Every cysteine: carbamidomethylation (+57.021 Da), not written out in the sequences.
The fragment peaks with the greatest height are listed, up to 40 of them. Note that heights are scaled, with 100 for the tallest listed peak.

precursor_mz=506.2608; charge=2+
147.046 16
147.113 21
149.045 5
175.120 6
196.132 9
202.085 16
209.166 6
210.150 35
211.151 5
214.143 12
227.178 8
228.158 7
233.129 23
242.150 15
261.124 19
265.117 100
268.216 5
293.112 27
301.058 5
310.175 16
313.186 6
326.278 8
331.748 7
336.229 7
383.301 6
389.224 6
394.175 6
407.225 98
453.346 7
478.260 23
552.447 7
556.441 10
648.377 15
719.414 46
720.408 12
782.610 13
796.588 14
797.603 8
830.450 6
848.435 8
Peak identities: 147.113 is y1 +K; 310.175 is y2 +Y; 407.225 is y3 +P; 478.260 is y4 +A; 648.377 is y6 +GL; 719.414 is y7 +A; 848.435 is y8 +E; 293.112 is b2 +YE; 830.450 is y8-18; 265.117 is a2; 233.129 is int PY-28; 242.150 is int AGL; 261.124 is int PY; 313.186 is int AGLA
ID: YEAGLAPYK, near certain
Molecular formula: C48H70N10O14
Intensity explained: 63%
Cleavages seen: 7 of 8
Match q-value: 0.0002
Source protein: Lactotransferrin (LTF, P02788)
Protein positions: 84-92
Organism: Homo sapiens
Neutral mass: 1010.507 Da

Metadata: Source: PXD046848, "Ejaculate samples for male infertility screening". Origin (species): Homo sapiens. Ejaculate split; centrifugation separated seminal plasma and PBS-washed spermatozoa. SDS lysis, 1D-gel concentration, in-gel trypsin digestion. Nano-LC (Ultimate 3000) on a Q Exactive HF Orbitrap, label-free shotgun. Sample details: material: seminal plasma; clinical group: healthy normozoospermic fertile. Peptides were generated by digestion with trypsin. The measurements were made on Q Exactive HF.